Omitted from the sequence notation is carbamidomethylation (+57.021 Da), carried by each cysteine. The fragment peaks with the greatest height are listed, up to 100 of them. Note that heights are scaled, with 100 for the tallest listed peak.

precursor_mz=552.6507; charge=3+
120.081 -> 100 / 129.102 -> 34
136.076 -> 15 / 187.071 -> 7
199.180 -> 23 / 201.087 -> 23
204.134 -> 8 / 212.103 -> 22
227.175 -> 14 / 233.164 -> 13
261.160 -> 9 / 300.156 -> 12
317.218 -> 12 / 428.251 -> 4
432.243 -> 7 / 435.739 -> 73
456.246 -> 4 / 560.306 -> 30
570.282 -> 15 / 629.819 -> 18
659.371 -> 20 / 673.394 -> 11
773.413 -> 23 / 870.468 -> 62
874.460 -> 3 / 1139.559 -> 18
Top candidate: ILFLEGIPNVQDLGK
How sure: 75%
Alternatives: ILFLEGLPNVQDLGK (25%)
The I/L forms fit the peaks equally well.
Precursor neutral mass: 1654.930 Da
Annotated peaks for the first candidate:
ion	m/z
imm(F)	120.081
y8^2+	435.739
y8	870.468
y1-H2O	129.102
y5	560.306
y7	773.413
a2	199.180
internal PN	212.103
y6	659.371
b2	227.175
internal LF-CO	233.164
y3	317.218
internal LEG	300.156
b6	673.394
internal LF	261.160
y2	204.134
y4	432.243
internal EG	187.071
internal VQDL	456.246

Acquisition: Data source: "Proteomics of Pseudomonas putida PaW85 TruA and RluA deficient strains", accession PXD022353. The sample analysed here came from Pseudomonas putida KT2440. The sample: strain: PaW85 (KT2440 isogenic); material: whole cells; genotype: truA deletion; medium: M9 glucose + casamino acids; time: mid-log phase. Digestion enzyme: trypsin. Run on LTQ Orbitrap XL.